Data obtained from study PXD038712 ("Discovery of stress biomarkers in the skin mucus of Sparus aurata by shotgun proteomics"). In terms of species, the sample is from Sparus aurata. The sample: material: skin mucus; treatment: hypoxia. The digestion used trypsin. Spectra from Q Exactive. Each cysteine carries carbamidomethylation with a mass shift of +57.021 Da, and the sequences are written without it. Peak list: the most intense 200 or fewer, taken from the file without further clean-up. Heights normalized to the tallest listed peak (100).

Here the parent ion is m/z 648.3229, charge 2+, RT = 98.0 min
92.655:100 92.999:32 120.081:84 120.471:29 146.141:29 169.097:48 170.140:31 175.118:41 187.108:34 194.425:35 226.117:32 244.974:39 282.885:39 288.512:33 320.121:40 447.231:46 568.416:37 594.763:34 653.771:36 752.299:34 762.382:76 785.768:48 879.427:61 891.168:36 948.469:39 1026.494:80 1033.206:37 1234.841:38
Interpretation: APTFGDFLSQGR (very likely, 90%)
Modified residues: none
Calculated monoisotopic mass: 1294.6306 Da
Cleavages seen: 5 of 11
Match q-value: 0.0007
From protein: Coiled-coil domain containing 9 (CCDC9, A0A671WIB6)
Protein positions: 453-464
Observed mass: 1294.631 Da
Residues whose order the peaks leave open: A1-P2, G5-L8, S9-G11
Interpreted peaks: 120.081 is imm F, 169.097 is b2, 175.118 is y1, 320.121 is int(FGD), 447.231 is y4, 879.427 is y8, 1026.494 is y9